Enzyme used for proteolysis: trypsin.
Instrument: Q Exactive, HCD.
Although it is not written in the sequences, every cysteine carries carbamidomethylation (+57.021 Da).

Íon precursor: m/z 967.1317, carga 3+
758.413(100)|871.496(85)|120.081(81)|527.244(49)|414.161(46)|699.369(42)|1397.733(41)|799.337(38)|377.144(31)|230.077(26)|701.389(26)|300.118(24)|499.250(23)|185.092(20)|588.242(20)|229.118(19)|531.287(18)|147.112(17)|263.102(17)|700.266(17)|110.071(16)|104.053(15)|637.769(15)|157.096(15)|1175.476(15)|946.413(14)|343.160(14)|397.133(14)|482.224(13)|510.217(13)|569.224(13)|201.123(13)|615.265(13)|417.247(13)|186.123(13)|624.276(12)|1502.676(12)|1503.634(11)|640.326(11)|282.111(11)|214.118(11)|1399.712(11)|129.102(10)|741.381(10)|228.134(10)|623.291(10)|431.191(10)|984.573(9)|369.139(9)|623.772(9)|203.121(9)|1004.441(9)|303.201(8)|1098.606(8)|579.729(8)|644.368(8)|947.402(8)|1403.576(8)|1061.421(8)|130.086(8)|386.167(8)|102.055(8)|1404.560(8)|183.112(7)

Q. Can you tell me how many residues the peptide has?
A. A total of 28 residues.

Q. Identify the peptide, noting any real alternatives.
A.
1) GSHTGEMVFDNVEVPSDNILGGLNNGVK (very strong)

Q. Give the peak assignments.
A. y8 at 758.413; y9 at 871.496; imm(F) at 120.081; internal PSDNI at 527.244; internal PSDN at 414.161; y14^2+ at 699.369; y14 at 1397.733; b8 at 799.337; internal FDN at 377.144; internal DN at 230.077; y7 at 701.389; internal PSD at 300.118; internal PS at 185.092; b11^2+ at 588.242; internal VE at 229.118; y5 at 531.287; y1 at 147.112; internal FD at 263.102; b7 at 700.266; imm(H) at 110.071; imm(M) at 104.053; b12^2+ at 637.769; internal GV at 157.096; b11 at 1175.476; b9 at 946.413; internal NVE at 343.160; b6 at 569.224; internal VE-CO at 201.123; y4 at 417.247; internal NV-CO at 186.123; b14 at 1502.676; internal PSDNIL at 640.326; internal NV at 214.118; y1-H2O at 129.102; y8-NH3 at 741.381; internal NI at 228.134; y10 at 984.573; y3 at 303.201; y11 at 1098.606; b11-NH3^2+ at 579.729; y6 at 644.368; b13 at 1403.576; b10 at 1061.421; y1-NH3 at 130.086; imm(E) at 102.055

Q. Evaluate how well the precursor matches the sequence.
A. The m/z calculates to 967.1345, so the error is -2.9 ppm.

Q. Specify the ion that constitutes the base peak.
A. At m/z 758.413 the ion is y8, which denotes the last 8 residues (GGLNNGVK), charge 1+.